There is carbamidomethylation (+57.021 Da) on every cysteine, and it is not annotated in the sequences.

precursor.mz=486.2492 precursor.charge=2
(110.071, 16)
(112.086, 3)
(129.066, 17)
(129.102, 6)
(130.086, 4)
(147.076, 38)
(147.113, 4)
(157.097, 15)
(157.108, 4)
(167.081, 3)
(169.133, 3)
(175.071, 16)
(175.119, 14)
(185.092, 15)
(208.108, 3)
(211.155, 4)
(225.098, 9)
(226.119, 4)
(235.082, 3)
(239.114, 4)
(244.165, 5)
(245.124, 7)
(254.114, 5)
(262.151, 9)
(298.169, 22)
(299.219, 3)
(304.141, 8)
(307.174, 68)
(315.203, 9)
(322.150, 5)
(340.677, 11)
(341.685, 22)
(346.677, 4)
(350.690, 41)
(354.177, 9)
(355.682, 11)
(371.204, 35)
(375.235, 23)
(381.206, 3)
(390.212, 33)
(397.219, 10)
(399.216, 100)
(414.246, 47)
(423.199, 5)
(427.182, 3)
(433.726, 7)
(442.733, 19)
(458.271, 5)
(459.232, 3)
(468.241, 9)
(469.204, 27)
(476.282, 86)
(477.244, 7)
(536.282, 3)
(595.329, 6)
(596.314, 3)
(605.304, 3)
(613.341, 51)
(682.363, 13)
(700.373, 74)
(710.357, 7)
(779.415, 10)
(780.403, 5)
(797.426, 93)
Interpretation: SSPSHTISR
Confidence: 99%
Monoisotopic mass: 970.4832 Da
Bond coverage: 8 of 8
Order taken from the database: none
Ion assignments:
175.12,y1
262.15,y2
375.24,y3
476.28,y4
613.34,y5
307.17,y5(2+)
700.37,y6
350.69,y6(2+)
797.43,y7
399.22,y7(2+)
442.73,y8(2+)
175.07,b2
157.11,y1-H2O
245.12,y2-NH3
458.27,y4-H2O
595.33,y5-H2O
596.31,y5-NH3
298.17,y5-H2O(2+)
682.36,y6-H2O
341.69,y6-H2O(2+)
779.42,y7-H2O
780.40,y7-NH3
390.21,y7-H2O(2+)
433.73,y8-H2O(2+)
254.11,b3-H2O
147.08,a2
477.24,precursor-H2O(2+)
157.10,internal SP-CO
167.08,internal SP-H2O
185.09,internal SP
225.10,internal SH
239.11,internal HT
304.14,internal PSH-H2O
322.15,internal PSH
423.20,internal PSHT
536.28,internal PSHTI
110.07,imm H
112.09,imm R-NH3

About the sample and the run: The sample analysed here came from Homo sapiens. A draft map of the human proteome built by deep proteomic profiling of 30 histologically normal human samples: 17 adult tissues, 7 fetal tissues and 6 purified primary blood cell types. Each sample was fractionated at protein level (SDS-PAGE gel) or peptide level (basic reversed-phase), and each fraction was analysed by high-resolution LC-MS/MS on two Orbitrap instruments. Recorded for this sample: clinical group: histologically normal; time: adult; material: urinary bladder; extract: basic reversed-phase peptide fractionation; method: basic reversed-phase fractionation, LTQ Orbitrap Elite; fraction: 14. Digested with trypsin. The fragments were produced by HCD.